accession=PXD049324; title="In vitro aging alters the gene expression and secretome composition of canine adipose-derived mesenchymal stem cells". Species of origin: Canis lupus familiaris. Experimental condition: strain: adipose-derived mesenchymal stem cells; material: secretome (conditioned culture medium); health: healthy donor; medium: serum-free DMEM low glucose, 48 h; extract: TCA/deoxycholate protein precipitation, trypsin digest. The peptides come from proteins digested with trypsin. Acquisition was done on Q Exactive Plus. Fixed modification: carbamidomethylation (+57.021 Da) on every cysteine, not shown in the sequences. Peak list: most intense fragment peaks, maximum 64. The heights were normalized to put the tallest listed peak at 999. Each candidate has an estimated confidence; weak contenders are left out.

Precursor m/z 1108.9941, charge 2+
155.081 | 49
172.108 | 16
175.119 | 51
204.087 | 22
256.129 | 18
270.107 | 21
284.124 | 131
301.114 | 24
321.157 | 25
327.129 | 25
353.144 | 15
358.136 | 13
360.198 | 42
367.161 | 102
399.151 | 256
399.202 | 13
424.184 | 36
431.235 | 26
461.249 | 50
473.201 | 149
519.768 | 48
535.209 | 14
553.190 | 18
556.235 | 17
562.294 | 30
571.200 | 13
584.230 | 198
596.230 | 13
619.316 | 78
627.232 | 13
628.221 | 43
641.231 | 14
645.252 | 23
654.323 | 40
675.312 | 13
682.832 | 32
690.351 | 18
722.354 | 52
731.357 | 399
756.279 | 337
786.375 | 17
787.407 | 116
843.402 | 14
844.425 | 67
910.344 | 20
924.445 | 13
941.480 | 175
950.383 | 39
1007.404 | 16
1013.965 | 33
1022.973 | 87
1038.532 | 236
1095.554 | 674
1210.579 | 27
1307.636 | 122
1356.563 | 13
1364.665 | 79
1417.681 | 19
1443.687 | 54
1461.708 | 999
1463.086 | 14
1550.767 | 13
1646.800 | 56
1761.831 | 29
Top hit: GDPGEDGQPGPDGPPGPAGTTGQR
ID confidence: 99%
Other possibilities: none close
Modifications: none
Elemental formula: C90H137N29O37
Error: +0.3 ppm
Share of listed intensity explained: 90%
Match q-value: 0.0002
From protein: Collagen type V alpha 2 chain (COL5A2, A0A8C0N620)
Protein's organism: Canis lupus
Fragment assignments: 155.081 (PG internal), 175.119 (y1), 270.107 (b3), 284.124 (PGE internal), 301.114 (DGQ internal), 327.129 (b4), 360.198 (y3), 367.161 (PGPD internal), 399.151 (DPGE internal), 424.184 (PGPDG internal), 461.249 (y4), 553.190 (b6-H2O), 562.294 (y5), 571.200 (b6), 584.230 (PGEDGQ internal), 619.316 (y6), 628.221 (b7), 654.323 (y14^2), 682.832 (y15^2), 690.351 (y7), 722.354 (y16-H2O^2), 731.357 (y16^2), 756.279 (b8), 786.375 (y17-H2O^2), 787.407 (y8), 844.425 (y9), 910.344 (b10), 924.445 (y10-NH3), 941.480 (y10), 1007.404 (b11), 1013.965 (y22-H2O^2), 1022.973 (y22^2), 1038.532 (y11), 1095.554 (y12), 1210.579 (y13), 1307.636 (y14), 1364.665 (y15), 1443.687 (y16-H2O), 1461.708 (y16), 1646.800 (y18), 1761.831 (y19)